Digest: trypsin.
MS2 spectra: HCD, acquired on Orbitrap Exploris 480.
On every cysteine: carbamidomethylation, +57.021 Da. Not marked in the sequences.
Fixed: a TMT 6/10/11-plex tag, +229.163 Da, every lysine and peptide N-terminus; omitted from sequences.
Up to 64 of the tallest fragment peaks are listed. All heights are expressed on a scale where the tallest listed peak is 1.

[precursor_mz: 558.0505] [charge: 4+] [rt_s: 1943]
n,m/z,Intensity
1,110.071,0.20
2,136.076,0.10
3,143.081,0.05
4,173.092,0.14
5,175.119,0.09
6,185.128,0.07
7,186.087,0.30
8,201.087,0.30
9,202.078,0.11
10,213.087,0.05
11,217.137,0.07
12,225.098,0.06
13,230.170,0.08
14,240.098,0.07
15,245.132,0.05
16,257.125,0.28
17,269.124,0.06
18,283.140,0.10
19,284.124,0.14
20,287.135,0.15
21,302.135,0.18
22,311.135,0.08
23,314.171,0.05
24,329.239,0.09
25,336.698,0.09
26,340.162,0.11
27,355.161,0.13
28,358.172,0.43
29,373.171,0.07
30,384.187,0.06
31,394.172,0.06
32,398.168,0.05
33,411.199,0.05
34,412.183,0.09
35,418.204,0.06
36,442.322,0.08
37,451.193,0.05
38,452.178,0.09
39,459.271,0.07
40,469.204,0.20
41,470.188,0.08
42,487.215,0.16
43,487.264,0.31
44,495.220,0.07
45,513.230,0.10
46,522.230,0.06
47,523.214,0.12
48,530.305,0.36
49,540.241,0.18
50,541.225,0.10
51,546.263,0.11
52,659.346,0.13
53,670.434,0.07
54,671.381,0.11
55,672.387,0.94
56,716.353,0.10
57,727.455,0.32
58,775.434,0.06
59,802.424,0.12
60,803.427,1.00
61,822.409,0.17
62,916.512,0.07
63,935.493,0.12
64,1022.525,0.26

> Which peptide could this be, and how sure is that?
VLDIGAGAGSHSLYLQNER, probability 99%

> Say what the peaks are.
175.119 y1; 418.204 y3; 546.263 y4; 659.346 y5; 822.409 y6; 935.493 y7; 1022.525 y8; 716.353 y13^2; 329.239 b1; 442.322 b2; 670.434 b4; 727.455 b5; 287.135 y2-17; 186.087 internal-GAG; 257.125 internal-GAGA; 110.071 Imm-H; 136.076 Imm-Y; 230.170 tag ion

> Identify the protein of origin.
Class I SAM-dependent methyltransferase (EU348_09350, A0A411DLY7, Chryseobacterium indologenes), residues 60 to 78.

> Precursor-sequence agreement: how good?
Calc. m/z 558.0511, error -1.0 ppm.

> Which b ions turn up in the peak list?
b1, b2, b4 and b5.

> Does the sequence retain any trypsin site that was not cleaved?
None were missed.